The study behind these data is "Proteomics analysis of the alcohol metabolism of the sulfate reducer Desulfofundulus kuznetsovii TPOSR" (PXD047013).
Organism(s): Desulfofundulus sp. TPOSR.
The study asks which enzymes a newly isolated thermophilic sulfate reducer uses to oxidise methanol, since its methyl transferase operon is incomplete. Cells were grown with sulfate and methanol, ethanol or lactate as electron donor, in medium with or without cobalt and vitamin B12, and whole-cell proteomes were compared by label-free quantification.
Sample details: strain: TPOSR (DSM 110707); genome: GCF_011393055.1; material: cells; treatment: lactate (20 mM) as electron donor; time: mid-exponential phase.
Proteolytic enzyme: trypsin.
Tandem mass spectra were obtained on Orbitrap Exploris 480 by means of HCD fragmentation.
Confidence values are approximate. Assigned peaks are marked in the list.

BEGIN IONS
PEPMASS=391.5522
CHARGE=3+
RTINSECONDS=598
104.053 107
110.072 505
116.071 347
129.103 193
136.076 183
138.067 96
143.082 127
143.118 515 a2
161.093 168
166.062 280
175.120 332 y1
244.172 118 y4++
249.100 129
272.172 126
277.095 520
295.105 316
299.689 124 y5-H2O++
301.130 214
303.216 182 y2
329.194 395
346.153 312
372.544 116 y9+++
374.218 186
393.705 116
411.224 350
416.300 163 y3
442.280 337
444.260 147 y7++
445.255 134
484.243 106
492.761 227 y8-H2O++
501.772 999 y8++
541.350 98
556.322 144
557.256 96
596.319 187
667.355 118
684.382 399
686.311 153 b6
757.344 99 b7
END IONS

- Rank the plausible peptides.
  GLDRDEALKR (99%)
Further peaks fit a co-eluting peptide: STYHQNLGPR, charge 3, m/z 391.53; its peaks: y2 272.172, y3 329.194, y4 442.280, y5 556.322, y6 684.382